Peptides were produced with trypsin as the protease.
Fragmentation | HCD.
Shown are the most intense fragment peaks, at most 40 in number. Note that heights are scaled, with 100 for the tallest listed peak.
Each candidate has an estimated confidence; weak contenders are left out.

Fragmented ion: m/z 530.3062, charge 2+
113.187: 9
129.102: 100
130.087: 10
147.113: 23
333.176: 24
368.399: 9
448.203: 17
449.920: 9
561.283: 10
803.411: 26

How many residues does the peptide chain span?
Residues: 9.

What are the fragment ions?
147.113 y1 +K
333.176 y3 +GE
448.203 y4 +D
561.283 y5 +L
803.411 y7 +LE
129.102 y1-H2O
130.087 y1-NH3

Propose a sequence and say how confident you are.
KKLELDGEK
Posterior probability: 99%

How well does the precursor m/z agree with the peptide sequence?
The deviation from the calculated m/z of 530.3059 is +0.6 ppm.